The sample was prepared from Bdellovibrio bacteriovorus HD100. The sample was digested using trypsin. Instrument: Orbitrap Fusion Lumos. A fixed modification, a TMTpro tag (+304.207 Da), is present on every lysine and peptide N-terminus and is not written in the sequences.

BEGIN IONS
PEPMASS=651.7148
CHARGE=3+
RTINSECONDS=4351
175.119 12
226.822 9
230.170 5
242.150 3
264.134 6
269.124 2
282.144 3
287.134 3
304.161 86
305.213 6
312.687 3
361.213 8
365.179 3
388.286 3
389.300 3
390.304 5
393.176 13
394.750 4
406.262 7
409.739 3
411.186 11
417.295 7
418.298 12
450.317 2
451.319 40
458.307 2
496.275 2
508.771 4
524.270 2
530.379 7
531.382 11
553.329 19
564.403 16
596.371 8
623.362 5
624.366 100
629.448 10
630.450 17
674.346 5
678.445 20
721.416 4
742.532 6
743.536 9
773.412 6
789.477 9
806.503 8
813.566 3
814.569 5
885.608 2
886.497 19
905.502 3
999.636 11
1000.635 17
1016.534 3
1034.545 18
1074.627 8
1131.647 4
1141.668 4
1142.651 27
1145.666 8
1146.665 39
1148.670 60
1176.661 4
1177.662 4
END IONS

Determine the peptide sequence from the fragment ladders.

A neutral mass of 1952.123 Da follows from the precursor at m/z 651.7148 with charge 3+.

y series, read from the C-terminus, beginning at water plus a proton (19.018):
y1 451.319: +432.301 = K(+304.21)
y2 564.403: +113.084 = L/I
y3 678.445: +114.042 = N
y4 806.503: +128.058 = Q
From the final y ion to the full peptide (MH+): 1146.63 = residues left unassigned

With a proton (1.007) as the starting point, the b ladder from the N-terminus reads:
b1 406.262: +405.255 = T with the terminal +304.21
b2 553.329: +147.067 = F
b3 624.366: +71.037 = A
b4 721.416: +97.050 = P
b6 905.502: +184.086 = a gap that could be P + S
b7 1034.545: +129.043 = E

The complement of y 806.503 lies 113.09 from b 1034.545: L/I

The steps fix TFAP<gap 184.086>ELQNLK, where a mass stands for residues that they leave open. Each L may be isoleucine.

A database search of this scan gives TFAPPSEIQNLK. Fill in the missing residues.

- PS: calculated 184.085, observed 184.086
The peptide's calculated mass is 1952.123 Da.

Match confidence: near certain
Ions assigned:
internal-PPS-H2O	264.134
internal-PPS	282.144
cleaved tag	305.213
b1+	406.262
internal-PPSE	411.186
y1+	451.319
internal-PPSEI	524.270
b2+	553.329
y2+	564.403
a3+	596.371
b3+	624.366
y3+	678.445
b4+	721.416
y4-NH3+	789.477
y4+	806.503
b6+	905.502
b7-H2O+	1016.534
b7+	1034.545
Another precursor seems to contribute: ILVIAADER/2 at m/z 652.40, with y1+ 175.119, y2+ 304.161, b2+ 531.382, b3+ 630.450, y6+ 674.346, b4+ 743.536, y7+ 773.412, b5+ 814.569, b6+ 885.608, y8+ 886.497, b7+ 1000.635